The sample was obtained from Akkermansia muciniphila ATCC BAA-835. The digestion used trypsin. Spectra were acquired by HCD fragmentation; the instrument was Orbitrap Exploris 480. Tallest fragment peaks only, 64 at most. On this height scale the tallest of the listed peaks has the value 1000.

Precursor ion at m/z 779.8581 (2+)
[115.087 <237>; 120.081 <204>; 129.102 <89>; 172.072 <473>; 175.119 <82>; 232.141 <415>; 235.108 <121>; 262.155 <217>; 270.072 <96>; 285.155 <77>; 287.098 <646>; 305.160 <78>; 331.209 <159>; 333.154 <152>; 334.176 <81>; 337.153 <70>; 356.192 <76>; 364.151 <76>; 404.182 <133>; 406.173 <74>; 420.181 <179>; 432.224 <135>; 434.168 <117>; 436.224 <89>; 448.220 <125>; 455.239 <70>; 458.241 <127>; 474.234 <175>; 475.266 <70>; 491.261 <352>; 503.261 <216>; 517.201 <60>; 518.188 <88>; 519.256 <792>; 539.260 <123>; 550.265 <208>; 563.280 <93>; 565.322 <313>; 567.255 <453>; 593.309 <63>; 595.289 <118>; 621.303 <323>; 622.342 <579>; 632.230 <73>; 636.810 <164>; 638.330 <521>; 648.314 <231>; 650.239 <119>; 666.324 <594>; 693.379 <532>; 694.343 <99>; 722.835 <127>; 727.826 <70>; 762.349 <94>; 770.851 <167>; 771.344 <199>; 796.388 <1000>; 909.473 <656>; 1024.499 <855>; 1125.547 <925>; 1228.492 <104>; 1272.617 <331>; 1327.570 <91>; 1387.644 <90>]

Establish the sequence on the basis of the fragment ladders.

The precursor sits at m/z 779.8581 with charge 2+, so the neutral mass is 1557.702 Da.

Stepping through the y ions from the C-terminus, beginning from water plus a proton (19.018):
y1 175.119: +156.101 = R
y2 232.141: +57.022 = G
y3 331.209: +99.068 = V
y5 565.322: +234.113 = a mass that would fit A + Y, or F + S, or H + P
y6 622.342: +57.020 = G
y7 693.379: +71.037 = A
y8 796.388: +103.009 = C
y9 909.473: +113.085 = L/I
y10 1024.499: +115.026 = D
y11 1125.547: +101.048 = T
y12 1272.617: +147.070 = F
y13 1387.644: +115.027 = D
MH+ - last y ion: 171.06 = a mass that would fit G + N

b ions read from the N-terminal end; the starting point is a proton (1.007):
b2 172.072: +171.065 = a mass that would fit G + N
b3 287.098: +115.026 = D
b4 434.168: +147.070 = F
b6 650.239: +216.071 = a mass that would fit D + T, or E + S
b(n) 1327.570: +677.331 = a gap of unknown composition
Step from the last b ion to MH+ less water: 213.13 = a mass that would fit G + R, or N + V

Result: [gap 171.065]DFTDLCAG[gap 234.113]VGR, incomplete where a mass is shown. Mass does not tell L from I, so L stands for either.

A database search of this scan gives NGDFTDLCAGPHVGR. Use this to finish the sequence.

171.065: NG, 171.064 by calculation
234.113: PH, 234.112 by calculation
The whole peptide comes to 1557.699 Da, against 1557.702 measured.

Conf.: very strong, 99%
Fragment assignments: imm. F (120.08), b2 (172.07), y1 (175.12), y2 (232.14), b3-NH3 (270.07), b3 (287.10), y3 (331.21), internal DFT (364.15), a4 (406.17), b4 (434.17), y9++ (455.24), b5-H2O (517.20), b5-NH3 (518.19), y11++ (563.28), y5 (565.32), y6 (622.34), b6-H2O (632.23), y12++ (636.81), b6 (650.24), y7 (693.38), y14++ (722.84), prec-H2O++ (770.85), prec-NH3++ (771.34), y8 (796.39), y9 (909.47), y10 (1024.50), y11 (1125.55), y12 (1272.62), b13 (1327.57), y13 (1387.64)